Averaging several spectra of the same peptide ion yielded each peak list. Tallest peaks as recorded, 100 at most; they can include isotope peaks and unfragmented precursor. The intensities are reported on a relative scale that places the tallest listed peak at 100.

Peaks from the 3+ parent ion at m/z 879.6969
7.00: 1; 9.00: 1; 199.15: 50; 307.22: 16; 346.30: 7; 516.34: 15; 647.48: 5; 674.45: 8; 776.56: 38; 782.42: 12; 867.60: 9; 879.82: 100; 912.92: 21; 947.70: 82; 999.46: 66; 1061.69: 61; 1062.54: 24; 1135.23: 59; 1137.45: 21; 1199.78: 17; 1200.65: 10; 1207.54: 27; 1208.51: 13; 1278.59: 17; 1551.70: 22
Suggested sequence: AAPEFVEAAAESGEAAHGC[Carbamidomethyl]SC[Carbamidomethyl]GGNC[Carbamidomethyl]K - fairly confident
Molecular formula: C105H161N33O41S3
Share of listed intensity explained: 65%
Bond coverage: 10 of 25
Fragment assignments: y(2) at 307.22, y(7) at 782.42, y(9) at 999.46, y(11) at 1207.54, y(12) at 1278.59, y(15) at 1551.70, y(15)^2+ at 776.56, y(19)^2+ at 947.70, y(21)^2+ at 1061.69, y(22)^2+ at 1135.23, y(23)^2+ at 1199.78, b(5) at 516.34, y(17)-H2O^2+ at 867.60, y(11) iso1 at 1208.51

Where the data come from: Biological source: Zea mays. Spectra were acquired by HCD fragmentation. Fragment m/z values are accurate only to about 0.5.